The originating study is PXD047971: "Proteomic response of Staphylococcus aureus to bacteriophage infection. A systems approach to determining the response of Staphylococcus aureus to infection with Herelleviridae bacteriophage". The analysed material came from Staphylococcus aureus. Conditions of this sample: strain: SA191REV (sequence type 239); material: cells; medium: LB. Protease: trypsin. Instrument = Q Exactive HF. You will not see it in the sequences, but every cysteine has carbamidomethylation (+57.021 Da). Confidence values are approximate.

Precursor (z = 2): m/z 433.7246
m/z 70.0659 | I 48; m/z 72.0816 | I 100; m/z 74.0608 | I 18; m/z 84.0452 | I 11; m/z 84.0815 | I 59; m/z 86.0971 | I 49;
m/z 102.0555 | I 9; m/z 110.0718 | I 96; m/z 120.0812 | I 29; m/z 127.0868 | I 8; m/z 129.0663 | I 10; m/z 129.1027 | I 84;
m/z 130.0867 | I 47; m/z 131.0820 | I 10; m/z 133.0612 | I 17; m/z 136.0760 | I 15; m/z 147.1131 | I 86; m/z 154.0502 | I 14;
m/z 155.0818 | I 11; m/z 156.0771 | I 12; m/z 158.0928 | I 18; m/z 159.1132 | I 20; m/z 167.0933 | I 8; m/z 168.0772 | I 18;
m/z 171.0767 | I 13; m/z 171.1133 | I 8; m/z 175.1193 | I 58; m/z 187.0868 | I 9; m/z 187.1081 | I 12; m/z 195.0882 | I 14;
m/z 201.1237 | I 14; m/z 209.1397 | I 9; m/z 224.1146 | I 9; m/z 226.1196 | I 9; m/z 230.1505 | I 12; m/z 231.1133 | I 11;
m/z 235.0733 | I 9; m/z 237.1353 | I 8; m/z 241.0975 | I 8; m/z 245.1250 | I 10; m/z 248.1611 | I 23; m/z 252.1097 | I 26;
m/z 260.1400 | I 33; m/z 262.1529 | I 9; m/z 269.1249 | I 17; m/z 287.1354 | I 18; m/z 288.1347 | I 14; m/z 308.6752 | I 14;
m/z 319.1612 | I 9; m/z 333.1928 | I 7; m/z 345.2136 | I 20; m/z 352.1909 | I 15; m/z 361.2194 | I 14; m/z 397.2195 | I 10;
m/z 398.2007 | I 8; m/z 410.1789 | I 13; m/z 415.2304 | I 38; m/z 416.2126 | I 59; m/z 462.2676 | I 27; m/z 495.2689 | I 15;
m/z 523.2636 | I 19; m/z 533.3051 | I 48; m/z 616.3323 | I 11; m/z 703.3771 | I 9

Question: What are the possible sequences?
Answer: VSM[Oxidation]ATVSR, 0.99

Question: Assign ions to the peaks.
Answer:
  72.0816 V immonium
  74.0608 T immonium
  158.0928 y1-NH3+
  159.1132 a2+
  175.1193 y1+
  187.1081 b2+
  245.1250 y2-NH3+
  262.1529 y2+
  361.2194 y3+
  462.2676 y4+
  533.3051 y5+
  703.3771 y7-CH4SO+

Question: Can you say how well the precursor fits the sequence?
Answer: From the calculated m/z, 433.7237, an error of +2.2 ppm follows.

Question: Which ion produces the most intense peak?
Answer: It is V immonium at m/z 72.0816: the immonium ion of valine.

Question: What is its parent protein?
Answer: Catabolite control protein A (ccpA, P67655), residues 14 to 21.

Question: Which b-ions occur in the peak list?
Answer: b2.